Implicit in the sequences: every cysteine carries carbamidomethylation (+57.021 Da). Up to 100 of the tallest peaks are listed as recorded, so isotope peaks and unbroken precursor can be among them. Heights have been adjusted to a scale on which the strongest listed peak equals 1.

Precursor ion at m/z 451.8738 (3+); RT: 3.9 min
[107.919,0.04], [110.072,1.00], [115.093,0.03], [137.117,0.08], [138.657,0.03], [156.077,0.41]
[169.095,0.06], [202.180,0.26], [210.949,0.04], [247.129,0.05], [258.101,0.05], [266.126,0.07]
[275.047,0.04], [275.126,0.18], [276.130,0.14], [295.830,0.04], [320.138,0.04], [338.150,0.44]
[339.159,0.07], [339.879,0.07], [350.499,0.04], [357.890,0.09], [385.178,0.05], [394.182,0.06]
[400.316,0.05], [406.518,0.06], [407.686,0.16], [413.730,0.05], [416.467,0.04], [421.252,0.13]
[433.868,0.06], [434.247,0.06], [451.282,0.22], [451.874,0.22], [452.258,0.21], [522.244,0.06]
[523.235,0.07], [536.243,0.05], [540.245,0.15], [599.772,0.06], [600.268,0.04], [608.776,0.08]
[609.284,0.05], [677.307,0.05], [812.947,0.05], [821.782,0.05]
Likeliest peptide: HHQHHHQQQH [firm]
Chemical formula: C56H76N26O15; Error: +0.9 ppm; Explained intensity: 52%; Protein match: Non-POU domain-containing octamer-binding protein (NONO, Q15233); Location: 19-28; Organism: Homo sapiens
Assigned peaks: 156.077 y1; 608.776 y9 2+; 275.126 b2; 540.245 b4; 677.307 b5; 339.159 b5 2+; 407.686 b6 2+; 599.772 b9 2+; 266.126 y2-H2O; 394.182 y3-H2O; 523.235 y4-NH3; 385.178 b3-H2O; 522.244 b4-H2O; 247.129 a2; 451.874 prec 3+; 110.072 immonium H; 600.268 b9 2+ isotope

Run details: Derived from Homo sapiens. Recorded for this sample: material: formalin-fixed paraffin-embedded tumor tissue; clinical group: diffuse large B-cell lymphoma; mixed: patient tumor and super-SILAC cell line standard; extract: tryptic peptides, strong anion exchange fractionation. Fragmentation mode: HCD.